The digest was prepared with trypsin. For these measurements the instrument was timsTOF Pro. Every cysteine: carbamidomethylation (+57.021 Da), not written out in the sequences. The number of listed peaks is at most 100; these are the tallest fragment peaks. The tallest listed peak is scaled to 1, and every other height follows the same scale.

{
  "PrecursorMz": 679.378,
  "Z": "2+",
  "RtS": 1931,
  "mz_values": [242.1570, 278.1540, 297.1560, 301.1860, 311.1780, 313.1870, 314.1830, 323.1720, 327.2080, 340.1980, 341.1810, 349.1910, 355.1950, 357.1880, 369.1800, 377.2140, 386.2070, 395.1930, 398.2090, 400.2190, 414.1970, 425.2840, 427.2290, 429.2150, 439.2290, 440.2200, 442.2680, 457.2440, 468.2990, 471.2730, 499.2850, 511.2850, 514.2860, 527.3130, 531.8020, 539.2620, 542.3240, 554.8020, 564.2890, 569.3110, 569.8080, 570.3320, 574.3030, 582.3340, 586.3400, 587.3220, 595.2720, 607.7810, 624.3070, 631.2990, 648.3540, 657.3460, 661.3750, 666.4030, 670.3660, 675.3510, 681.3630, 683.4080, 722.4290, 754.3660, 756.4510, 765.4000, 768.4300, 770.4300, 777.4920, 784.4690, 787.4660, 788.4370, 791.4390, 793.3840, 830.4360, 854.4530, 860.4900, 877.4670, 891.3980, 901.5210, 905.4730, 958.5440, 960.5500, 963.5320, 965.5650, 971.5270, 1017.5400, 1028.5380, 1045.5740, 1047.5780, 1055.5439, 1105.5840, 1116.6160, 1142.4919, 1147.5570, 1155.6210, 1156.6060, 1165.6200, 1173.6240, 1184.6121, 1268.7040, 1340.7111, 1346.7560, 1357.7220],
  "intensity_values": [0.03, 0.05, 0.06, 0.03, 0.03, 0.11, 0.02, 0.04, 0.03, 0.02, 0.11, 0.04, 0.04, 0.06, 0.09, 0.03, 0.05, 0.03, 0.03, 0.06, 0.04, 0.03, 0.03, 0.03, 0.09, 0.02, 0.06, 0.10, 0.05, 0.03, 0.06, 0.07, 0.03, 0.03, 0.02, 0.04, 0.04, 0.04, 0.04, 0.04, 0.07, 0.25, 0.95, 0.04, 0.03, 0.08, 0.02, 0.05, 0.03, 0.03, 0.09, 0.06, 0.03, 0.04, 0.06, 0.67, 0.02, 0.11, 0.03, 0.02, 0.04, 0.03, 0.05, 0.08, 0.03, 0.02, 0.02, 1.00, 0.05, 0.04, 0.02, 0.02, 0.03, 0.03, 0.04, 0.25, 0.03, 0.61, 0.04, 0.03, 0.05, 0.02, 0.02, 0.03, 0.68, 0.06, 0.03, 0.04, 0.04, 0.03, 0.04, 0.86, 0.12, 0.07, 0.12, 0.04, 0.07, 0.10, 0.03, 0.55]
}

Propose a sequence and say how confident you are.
{"AIQSGIITPQAMK": 0.99}

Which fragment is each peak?
278.15 -> y2 +MK, 349.19 -> y3 +A, 574.30 -> y5 +PQ, 675.35 -> y6 +T, 788.44 -> y7 +I, 901.52 -> y8 +I, 958.54 -> y9 +G, 1045.57 -> y10 +S, 1173.62 -> y11 +Q, 587.32 -> y11²⁺, 313.19 -> b3 +AIQ, 400.22 -> b4 +S, 457.24 -> b5 +G, 570.33 -> b6 +I, 683.41 -> b7 +I, 784.47 -> b8 +T, 657.35 -> y6-H2O, 770.43 -> y7-H2O, 386.21 -> y7-NH3²⁺, 1028.54 -> y10-NH3, 514.29 -> y10-H2O²⁺, 1155.62 -> y11-H2O, 1156.61 -> y11-NH3, 1268.70 -> y12-H2O, 439.23 -> b5-H2O, 440.22 -> b5-NH3, 670.37 -> p-H2O²⁺, 297.16 -> int(PQA)

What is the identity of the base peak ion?
The ion y7 accounts for m/z 788.4370: the last 7 residues (ITPQAMK), charge 1+.

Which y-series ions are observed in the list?
y2, y3, y5, y6, y7, y8, y9, y10 and y11.

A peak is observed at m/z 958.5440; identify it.
For m/z 958.5440, the assignment is y9: the last 9 residues (GIITPQAMK), charge 1+.

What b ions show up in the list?
b3, b4, b5, b6, b7 and b8.